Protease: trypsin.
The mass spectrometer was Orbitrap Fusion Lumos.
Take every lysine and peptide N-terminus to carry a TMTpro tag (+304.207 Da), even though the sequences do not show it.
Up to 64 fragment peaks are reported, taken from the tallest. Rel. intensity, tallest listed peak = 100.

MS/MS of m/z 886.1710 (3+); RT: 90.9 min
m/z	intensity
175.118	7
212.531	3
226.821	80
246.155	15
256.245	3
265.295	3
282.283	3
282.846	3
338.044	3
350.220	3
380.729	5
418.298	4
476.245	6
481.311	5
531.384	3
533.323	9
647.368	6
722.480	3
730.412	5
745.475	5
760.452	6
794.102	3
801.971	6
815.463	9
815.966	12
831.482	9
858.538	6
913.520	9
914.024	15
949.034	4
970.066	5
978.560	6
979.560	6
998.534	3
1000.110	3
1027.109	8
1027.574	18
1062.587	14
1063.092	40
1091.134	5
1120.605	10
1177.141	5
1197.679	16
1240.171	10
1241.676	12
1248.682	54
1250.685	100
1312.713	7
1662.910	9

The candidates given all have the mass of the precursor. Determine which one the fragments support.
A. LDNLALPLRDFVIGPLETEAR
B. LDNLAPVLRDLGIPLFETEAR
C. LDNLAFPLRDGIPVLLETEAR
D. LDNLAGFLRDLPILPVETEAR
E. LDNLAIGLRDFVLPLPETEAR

The answer is C, LDNLAFPLRDGIPVLLETEAR. Matching b and y ions: 14 for A, 14 for B, 20 for C, 15 for D and 13 for E.

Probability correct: 99%
Peak identities:
y1	175.12
y2	246.16
b1	418.30
y4	476.25
b2	533.32
b3	647.37
b10^2	730.41
b4	760.45
b12^2	815.46
b12^2+i	815.97
b5	831.48
b14^2	913.52
b14^2+i	914.02
y17^2	949.03
b15^2	970.07
b6	978.56
b6+i	979.56
y9	1027.57
y19^2	1062.59
b17^2	1091.13
y11	1197.68
b20^2	1241.68
y12	1312.71